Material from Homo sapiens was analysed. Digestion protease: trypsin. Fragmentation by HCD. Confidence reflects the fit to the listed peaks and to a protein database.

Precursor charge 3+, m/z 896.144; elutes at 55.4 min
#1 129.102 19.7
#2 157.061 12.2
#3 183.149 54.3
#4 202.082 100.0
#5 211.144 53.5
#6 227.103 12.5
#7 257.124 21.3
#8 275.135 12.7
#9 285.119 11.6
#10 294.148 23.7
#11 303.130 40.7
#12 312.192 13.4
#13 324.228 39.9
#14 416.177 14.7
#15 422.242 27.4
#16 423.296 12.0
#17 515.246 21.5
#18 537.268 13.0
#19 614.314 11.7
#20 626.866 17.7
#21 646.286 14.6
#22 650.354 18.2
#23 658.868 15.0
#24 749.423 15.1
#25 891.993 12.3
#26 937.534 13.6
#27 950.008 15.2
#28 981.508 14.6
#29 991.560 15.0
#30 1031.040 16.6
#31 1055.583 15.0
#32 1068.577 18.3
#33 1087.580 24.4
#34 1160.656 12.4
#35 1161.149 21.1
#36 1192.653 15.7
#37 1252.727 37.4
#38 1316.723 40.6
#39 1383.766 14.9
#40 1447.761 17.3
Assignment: SNTPILVDGKDVMPEVNKVLDKM[Oxidation]K 99%
PTMs: oxidation on M23; Elemental formula: C116H200N30O38S2; Calculated mass: 2685.4081 Da; Explained intensity: 84%; Bond coverage: 13 of 23; Source protein: Glucose-6-phosphate isomerase (GPI, P06744); Protein positions: 107-130
Fragment matches:
#1 129.102 19.7 [y1-H2O]
#2 157.061 12.2 [?]
#3 183.149 54.3 [internal PI-CO]
#4 202.082 100.0 [b2]
#5 211.144 53.5 [internal PI]
#6 227.103 12.5 [internal PE]
#7 257.124 21.3 [?]
#8 275.135 12.7 [a3]
#9 285.119 11.6 [b3-H2O]
#10 294.148 23.7 [y2]
#11 303.130 40.7 [b3]
#12 312.192 13.4 [internal TPI]
#13 324.228 39.9 [internal PIL]
#14 416.177 14.7 [internal DGKD]
#15 422.242 27.4 [y3]
#16 423.296 12.0 [internal PILV]
#17 515.246 21.5 [?]
#18 537.268 13.0 [y4]
#19 614.314 11.7 [?]
#20 626.866 17.7 [y11-CH4SO++]
#21 646.286 14.6 [?]
#22 650.354 18.2 [y5]
#23 658.868 15.0 [y11++]
#24 749.423 15.1 [y6]
#25 891.993 12.3 [?]
#26 937.534 13.6 [?]
#27 950.008 15.2 [?]
#28 981.508 14.6 [y17++]
#29 991.560 15.0 [y8]
#30 1031.040 16.6 [y18++]
#31 1055.583 15.0 [y19-CH4SO++]
#32 1068.577 18.3 [?]
#33 1087.580 24.4 [y19++]
#34 1160.656 12.4 [y21-CH4SO++]
#35 1161.149 21.1 [y21-CH4SO++ isotope]
#36 1192.653 15.7 [y21++]
#37 1252.727 37.4 [y11-CH4SO]
#38 1316.723 40.6 [y11]
#39 1383.766 14.9 [y12-CH4SO]
#40 1447.761 17.3 [y12]